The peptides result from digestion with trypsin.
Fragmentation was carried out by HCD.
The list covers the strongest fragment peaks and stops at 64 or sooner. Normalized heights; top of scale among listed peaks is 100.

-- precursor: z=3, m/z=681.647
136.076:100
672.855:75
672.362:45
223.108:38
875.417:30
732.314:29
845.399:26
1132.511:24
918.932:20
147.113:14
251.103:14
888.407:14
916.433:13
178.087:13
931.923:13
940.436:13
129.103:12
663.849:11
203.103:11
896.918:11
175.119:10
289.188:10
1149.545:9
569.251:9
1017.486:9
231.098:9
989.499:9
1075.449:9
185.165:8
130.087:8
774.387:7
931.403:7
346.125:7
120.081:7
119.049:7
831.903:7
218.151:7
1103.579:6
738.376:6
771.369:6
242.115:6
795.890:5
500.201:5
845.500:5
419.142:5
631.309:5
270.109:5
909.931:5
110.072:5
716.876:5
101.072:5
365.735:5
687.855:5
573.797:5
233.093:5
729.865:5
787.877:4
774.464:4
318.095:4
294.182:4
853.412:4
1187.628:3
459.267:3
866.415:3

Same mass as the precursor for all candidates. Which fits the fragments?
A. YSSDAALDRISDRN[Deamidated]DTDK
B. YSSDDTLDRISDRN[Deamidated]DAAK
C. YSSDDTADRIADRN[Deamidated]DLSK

The answer is B. Matching b and y ions: 6 for A, 12 for B and 8 for C.

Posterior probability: 99%
Annotation: immonium Y (136.076) | a2 (223.108) | y1 (147.113) | b2 (251.103) | y16-NH3++ (888.407) | y17-NH3++ (931.923) | y17++ (940.436) | y1-H2O (129.103) | y16++ (896.918) | y3 (289.188) | y1-NH3 (130.087) | y2 (218.151) | y13++ (738.376) | y14++ (795.890) | internal-SDDT (419.142) | y11++ (631.309) | y12++ (687.855) | y10++ (573.797) | b2-H2O (233.093) | y13-NH3++ (729.865) | internal-SDD (318.095) | y15++ (853.412)